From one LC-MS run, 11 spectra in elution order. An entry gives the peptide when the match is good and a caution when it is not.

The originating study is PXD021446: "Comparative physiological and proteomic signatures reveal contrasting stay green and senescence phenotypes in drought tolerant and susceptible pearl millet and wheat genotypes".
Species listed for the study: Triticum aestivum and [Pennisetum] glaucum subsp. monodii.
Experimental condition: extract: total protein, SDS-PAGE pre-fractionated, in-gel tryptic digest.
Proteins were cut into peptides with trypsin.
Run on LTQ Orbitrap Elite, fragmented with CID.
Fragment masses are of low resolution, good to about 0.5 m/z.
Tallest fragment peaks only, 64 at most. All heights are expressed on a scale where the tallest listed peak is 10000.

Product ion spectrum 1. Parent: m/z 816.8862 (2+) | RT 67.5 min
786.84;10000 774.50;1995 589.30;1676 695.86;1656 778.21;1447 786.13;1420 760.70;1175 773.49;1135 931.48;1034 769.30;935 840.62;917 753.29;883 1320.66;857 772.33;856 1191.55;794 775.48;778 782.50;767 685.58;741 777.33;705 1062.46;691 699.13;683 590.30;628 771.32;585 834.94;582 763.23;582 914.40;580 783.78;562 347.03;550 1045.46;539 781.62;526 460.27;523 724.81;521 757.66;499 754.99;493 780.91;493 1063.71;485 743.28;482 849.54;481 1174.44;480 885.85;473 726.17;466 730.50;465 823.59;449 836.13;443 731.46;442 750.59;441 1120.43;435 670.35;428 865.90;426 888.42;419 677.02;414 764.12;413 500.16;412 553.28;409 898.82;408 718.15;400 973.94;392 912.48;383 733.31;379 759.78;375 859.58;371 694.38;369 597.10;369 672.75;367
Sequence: QAIEEMNGK(+43.01)ELDGR
Est. probability: 55%
What each peak is:
589.30 y5
931.48 y8
753.29 y13^2+
1320.66 y11
1191.55 y10
1062.46 y9
590.30 y5 iso1
914.40 y8-17
347.03 y3
1045.46 y9-17
460.27 y4
1174.44 y10-17
553.28 b5-18

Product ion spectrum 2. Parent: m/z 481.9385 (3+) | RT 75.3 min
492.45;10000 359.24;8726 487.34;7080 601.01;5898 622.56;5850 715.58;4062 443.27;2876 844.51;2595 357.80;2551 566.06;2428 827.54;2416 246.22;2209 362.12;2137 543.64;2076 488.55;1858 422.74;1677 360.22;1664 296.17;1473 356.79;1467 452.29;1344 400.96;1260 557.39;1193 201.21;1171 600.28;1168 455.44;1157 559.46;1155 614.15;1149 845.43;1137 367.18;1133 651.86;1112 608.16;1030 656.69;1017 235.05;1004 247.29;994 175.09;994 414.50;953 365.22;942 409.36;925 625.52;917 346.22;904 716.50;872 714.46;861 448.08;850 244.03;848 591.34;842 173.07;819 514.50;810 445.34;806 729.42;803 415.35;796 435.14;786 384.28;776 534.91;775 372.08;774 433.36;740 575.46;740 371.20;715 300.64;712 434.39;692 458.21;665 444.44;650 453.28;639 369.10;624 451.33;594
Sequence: VTIM(+15.99)PK(+43.01)DIQLAR
Est. probability: 90%
Theoretical neutral mass: 1442.7915 Da; Error: +1.5 ppm; Bonds covered: 9 of 11; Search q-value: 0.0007; Stretches of unproven order: V1-T2, P5-K6
What each peak is:
492.45 y8^2+
359.24 y3
487.34 y4
622.56 y10^2+
715.58 y6
844.51 b7
566.06 y9^2+
246.22 y2
543.64 b9^2+
422.74 b7^2+
360.22 y3 iso1
201.21 b2
845.43 b7 iso1
175.09 y1
365.22 b6^2+
716.50 y6 iso1
729.42 b6
433.36 a4

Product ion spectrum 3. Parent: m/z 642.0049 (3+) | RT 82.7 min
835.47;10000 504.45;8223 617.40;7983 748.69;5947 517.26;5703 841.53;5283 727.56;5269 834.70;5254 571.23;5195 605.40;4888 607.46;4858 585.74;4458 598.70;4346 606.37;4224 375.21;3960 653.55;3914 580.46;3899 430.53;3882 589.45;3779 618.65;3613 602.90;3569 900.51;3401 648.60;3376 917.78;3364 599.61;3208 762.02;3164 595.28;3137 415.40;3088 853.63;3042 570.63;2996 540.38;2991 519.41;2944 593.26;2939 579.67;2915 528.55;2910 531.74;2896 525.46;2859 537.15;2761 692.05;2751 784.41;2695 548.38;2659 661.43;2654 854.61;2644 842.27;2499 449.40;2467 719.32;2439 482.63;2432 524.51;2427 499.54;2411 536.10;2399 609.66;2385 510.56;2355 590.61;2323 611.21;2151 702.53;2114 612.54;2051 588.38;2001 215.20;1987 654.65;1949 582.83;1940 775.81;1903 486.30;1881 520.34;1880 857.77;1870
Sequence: ELDIAHPAAK(+43.01)SMIELSR
Est. probability: 85%
Theoretical neutral mass: 1922.9884 Da; Error: +2.3 ppm; Bonds covered: 8 of 16; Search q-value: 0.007; Stretches of unproven order: E1-L2, H6-K10, S11-M12, L15-R17
What each peak is:
835.47 y7
504.45 y4
617.40 y5
841.53 y15^2+
727.56 y13^2+
375.21 y3
692.05 y12^2+
784.41 y14^2+
661.43 b6-18
215.20 a2
486.30 y4-18

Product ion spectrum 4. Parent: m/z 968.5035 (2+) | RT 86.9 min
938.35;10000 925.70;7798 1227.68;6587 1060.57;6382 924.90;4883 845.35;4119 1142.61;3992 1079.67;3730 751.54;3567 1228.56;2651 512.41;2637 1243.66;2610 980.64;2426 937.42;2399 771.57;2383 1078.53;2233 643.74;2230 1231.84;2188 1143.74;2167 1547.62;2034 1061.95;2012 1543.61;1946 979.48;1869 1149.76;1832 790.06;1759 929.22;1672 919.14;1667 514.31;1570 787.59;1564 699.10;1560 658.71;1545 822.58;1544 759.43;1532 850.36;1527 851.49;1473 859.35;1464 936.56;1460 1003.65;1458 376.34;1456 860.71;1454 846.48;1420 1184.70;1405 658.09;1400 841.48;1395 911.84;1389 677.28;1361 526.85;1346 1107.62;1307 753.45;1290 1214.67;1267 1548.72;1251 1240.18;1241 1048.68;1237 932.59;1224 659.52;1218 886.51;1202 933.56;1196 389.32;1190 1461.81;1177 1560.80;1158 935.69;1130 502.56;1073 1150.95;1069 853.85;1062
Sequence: IYVVDDK(+43.01)GDTEGVITLR
Est. probability: 90%
Theoretical neutral mass: 1934.9949 Da; Error: -1.3 ppm; Bonds covered: 9 of 16; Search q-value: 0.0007; Stretches of unproven order: I1-V3, G12-I14, T15-R17
What each peak is:
1060.57 y10
1231.84 y11
1149.76 b10
787.59 y7
658.71 y6
859.35 b7-17
1003.65 y9
376.34 b3
677.28 a6
1214.67 y11-17
1048.68 b9
389.32 y3
1461.81 y13
1560.80 y14
502.56 y4 or y9^2+
1150.95 b10 iso1

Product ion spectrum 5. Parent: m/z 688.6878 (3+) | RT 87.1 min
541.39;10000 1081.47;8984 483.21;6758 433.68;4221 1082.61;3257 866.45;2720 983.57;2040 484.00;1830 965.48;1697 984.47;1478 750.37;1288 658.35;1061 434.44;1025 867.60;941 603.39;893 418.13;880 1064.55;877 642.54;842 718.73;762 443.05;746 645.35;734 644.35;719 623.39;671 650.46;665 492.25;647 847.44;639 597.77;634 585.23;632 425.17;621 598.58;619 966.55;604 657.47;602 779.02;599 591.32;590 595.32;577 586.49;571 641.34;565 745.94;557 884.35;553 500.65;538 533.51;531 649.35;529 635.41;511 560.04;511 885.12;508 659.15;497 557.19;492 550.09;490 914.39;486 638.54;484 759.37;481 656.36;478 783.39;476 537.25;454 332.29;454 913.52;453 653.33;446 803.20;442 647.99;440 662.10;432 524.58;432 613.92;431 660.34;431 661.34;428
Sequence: K(+43.01)INDAVVTVPAYFNDAQR
Est. probability: 35%
What each peak is:
541.39 y9^2+
1081.47 y9
483.21 b9-18^2+
1082.61 y9 iso1
866.45 b8-18
983.57 b9
965.48 b9-18
984.47 y8
750.37 y6
658.35 b12^2+
867.60 b8-18 iso1
603.39 y5
1064.55 y9-17
492.25 b9^2+
966.55 b9-18 iso1
641.34 y11^2+
783.39 b7
913.52 y7

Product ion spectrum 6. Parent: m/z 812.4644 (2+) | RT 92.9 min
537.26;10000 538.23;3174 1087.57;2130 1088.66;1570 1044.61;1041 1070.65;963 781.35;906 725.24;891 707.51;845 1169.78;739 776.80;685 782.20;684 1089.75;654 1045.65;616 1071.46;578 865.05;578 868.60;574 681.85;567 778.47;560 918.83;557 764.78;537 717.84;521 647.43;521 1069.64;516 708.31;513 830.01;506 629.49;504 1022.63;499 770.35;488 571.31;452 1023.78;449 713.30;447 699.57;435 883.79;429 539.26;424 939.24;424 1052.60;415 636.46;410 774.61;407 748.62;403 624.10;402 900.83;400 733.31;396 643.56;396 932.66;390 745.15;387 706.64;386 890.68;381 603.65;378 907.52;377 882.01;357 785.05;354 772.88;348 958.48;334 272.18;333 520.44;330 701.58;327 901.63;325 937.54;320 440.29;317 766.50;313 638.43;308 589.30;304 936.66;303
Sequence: LLGK(+43.01)FDLSGIPPAPR
Est. probability: 65%
Other contenders: (+43.01)-LLGKFDLSGIPPAPR (20%)
What each peak is, assuming the first:
537.26 y5
538.23 y5 iso1
1087.57 b10
1088.66 b10 iso1
1070.65 b10-17
707.51 y7
1169.78 y11
1071.46 b10-17 iso1
1069.64 b10-18
1022.63 y10
890.68 y9-17
907.52 y9
272.18 y2
520.44 y5-17
440.29 y4

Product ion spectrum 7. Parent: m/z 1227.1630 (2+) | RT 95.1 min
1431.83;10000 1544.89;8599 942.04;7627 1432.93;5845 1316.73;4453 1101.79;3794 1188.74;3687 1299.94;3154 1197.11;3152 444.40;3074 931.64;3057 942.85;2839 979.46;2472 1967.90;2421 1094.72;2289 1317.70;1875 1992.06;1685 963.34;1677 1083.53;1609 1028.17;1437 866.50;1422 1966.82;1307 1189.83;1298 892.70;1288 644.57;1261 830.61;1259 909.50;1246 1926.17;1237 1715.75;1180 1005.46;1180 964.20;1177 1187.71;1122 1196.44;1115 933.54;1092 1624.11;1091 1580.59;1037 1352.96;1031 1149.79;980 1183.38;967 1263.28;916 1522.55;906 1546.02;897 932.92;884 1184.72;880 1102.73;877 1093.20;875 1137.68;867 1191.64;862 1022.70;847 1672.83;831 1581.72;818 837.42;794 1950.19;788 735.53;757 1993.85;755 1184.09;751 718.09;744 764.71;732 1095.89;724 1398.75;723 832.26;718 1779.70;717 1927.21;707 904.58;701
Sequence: LLEGDPLK(+43.01)IDQSGLTGESLPVTK
Est. probability: 75%
Other contenders: (+43.01)-LLEGDPLKIDQSGLTGESLPVTK (10%)
What each peak is, assuming the first:
1431.83 y14
1544.89 y15
1432.93 y14 iso1
1316.73 y13
1101.79 y11
1188.74 y12
444.40 y4
931.64 y9
1317.70 y13 iso1
1992.06 b19-18
1189.83 y12 iso1
892.70 b8-17
644.57 y6
830.61 y8
909.50 b8
1926.17 y18
1546.02 y15 iso1
1102.73 y11 iso1
1137.68 b10
1022.70 b9
1927.21 y18 iso1

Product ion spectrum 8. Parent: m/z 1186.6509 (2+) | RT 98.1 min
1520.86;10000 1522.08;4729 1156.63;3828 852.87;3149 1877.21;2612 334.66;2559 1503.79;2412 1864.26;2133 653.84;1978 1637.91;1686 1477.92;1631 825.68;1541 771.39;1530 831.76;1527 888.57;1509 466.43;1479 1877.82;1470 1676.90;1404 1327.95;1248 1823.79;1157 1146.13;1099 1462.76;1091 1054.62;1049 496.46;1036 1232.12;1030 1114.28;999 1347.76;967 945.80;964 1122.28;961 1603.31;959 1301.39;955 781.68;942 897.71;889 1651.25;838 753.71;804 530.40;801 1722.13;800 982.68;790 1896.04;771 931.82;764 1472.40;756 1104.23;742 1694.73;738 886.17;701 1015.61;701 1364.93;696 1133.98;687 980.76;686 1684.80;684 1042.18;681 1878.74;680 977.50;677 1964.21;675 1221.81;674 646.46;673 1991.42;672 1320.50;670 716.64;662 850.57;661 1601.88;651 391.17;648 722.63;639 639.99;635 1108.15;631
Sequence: VVAIIAEGVPESDAK(+43.01)QLISYAR
Est. probability: 40%
What each peak is:
1520.86 y13
852.87 b9
1877.21 b18 or y17
1503.79 y13-17
1676.90 y15
496.46 b5 or y4
1651.25 b16
753.71 b8
982.68 b19^2+
931.82 b10-18
1964.21 b19
850.57 y7
1601.88 y14-18
722.63 y6

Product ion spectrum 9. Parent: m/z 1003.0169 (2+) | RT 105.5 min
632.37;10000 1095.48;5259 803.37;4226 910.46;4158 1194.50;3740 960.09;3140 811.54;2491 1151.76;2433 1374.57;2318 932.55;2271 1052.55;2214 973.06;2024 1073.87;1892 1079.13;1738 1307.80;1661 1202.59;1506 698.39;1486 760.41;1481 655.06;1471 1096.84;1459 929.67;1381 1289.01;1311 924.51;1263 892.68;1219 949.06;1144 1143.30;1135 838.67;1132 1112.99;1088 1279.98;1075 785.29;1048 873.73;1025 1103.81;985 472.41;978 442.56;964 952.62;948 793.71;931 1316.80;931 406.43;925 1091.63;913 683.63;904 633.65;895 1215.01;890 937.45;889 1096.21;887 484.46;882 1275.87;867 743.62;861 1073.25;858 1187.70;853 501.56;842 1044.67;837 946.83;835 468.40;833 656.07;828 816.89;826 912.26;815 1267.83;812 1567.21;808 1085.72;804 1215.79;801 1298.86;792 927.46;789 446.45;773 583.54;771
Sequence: DVADALLLVYEK(+43.01)PESSGR
Est. probability: 40%
What each peak is:
632.37 y6
1095.48 y9
803.37 y7
910.46 b9
1194.50 y10
811.54 b8
932.55 y8
1307.80 y11
1202.59 b11
698.39 b7
472.41 b5

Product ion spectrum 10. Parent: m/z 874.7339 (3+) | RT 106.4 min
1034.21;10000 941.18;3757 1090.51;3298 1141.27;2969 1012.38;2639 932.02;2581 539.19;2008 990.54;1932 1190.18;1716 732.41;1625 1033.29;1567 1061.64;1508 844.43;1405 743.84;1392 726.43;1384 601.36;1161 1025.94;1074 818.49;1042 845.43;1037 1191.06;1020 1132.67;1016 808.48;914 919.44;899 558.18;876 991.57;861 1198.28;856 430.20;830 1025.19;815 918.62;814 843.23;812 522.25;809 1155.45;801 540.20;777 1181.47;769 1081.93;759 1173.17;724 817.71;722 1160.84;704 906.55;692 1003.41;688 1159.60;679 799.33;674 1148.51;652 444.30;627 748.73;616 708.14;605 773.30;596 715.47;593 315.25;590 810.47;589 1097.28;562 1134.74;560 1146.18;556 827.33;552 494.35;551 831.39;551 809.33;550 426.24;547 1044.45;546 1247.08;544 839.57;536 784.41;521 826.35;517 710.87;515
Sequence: DNLTLWTSDISEDAAEEMK(+43.01)DAPK
Est. probability: 90%
Theoretical neutral mass: 2621.1803 Da; Error: -0.2 ppm; Bonds covered: 8 of 22; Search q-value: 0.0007; Stretches of unproven order: D1-T4, L5-I10, S11-D13, E16-M18, D20-A21, P22-K23
What each peak is:
990.54 y8
1190.18 b21^2+
732.41 y6 or y13^2+
1061.64 y9
844.43 b7 or y7-17
726.43 b6-17
601.36 y5
1132.67 y10
991.57 y8 iso1
430.20 y4
1159.60 b10
444.30 b4
1097.28 b19^2+
426.24 b4-18
1044.45 y9-17

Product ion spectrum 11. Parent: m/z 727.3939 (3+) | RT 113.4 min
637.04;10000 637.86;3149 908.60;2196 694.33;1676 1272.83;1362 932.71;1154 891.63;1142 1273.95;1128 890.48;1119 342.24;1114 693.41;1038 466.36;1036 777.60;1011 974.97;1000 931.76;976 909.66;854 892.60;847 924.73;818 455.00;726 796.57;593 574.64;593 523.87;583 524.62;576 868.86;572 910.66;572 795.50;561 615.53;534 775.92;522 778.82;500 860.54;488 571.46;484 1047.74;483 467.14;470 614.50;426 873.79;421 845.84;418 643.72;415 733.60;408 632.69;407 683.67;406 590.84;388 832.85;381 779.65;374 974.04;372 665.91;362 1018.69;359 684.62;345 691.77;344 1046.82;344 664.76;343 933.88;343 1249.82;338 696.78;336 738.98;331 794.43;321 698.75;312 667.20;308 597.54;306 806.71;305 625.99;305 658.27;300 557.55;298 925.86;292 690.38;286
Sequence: EFALK(+43.01)YLPEDPLFQLVSK
Est. probability: 40%
What each peak is:
637.04 y11^2+
908.60 b7
1272.83 y11
891.63 b7-17
1273.95 y11 iso1
890.48 b7-18
693.41 y12^2+
466.36 y8^2+
777.60 b6-18
931.76 y8
909.66 b7 iso1
924.73 b15^2+
574.64 y5
795.50 b6
615.53 b5-17
614.50 b5-18
1046.82 y9
1249.82 b10